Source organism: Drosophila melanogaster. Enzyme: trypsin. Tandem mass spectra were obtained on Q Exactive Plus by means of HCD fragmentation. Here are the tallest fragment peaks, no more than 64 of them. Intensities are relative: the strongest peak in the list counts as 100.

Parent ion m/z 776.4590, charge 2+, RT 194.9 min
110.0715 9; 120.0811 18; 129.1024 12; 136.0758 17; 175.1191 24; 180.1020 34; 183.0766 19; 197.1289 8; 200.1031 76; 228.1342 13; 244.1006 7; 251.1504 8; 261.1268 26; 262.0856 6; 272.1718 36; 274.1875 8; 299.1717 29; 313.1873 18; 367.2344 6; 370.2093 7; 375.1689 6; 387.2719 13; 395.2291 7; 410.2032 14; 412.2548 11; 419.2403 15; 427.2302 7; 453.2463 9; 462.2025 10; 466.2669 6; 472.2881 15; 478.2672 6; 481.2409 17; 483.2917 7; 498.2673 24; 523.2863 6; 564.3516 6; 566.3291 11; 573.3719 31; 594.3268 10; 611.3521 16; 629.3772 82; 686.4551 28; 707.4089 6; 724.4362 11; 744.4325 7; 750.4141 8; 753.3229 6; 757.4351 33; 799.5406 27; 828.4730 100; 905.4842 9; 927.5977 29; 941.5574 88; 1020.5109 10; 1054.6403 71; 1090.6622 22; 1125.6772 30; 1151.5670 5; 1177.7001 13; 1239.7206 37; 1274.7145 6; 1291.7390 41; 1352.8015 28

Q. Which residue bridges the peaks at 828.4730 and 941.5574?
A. They sit 113.0844 apart, and that matches leucine or isoleucine (L/I) (residue mass 113.0841).

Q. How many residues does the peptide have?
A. Length: 14 residues.

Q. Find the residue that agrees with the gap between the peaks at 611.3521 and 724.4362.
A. The distance between the peaks is 113.0841, which fits the residue mass of leucine or isoleucine (L/I), 113.0841.

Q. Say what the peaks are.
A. 175.1191: y1 +R, 272.1718: y2 +P, 419.2403: y3 +F, 629.3772: y5 +PI, 757.4351: y6 +Q, 828.4730: y7 +A, 941.5574: y8 +L, 1054.6403: y9 +L, 1125.6772: y10 +A, 1239.7206: y11 +N, 1352.8015: y12 +L, 200.1031: b2 +AQ, 313.1873: b3 +L, 427.2302: b4 +N, 498.2673: b5 +A, 611.3521: b6 +L, 724.4362: b7 +L, 183.0766: b2-NH3, 410.2032: b4-NH3, 481.2409: b5-NH3, 594.3268: b6-NH3, 707.4089: b7-NH3, 228.1342: internal-LN, 299.1717: internal-LNA, 412.2548: internal-LNAL, 120.0811: imm(F)

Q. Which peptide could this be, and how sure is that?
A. AQLNALLAQPIFPR, 0.90
Looks chimeric with: LM[Oxidation]NSYQLLSVIVR [z=2] - 261.1268: b2, 274.1875: y2, 375.1689: b3, 387.2719: y3, 462.2025: b4, 573.3719: y5, 686.4551: y6, 753.3229: b6, 799.5406: y7, 927.5977: y8, 1090.6622: y9, 1177.7001: y10, 1291.7390: y11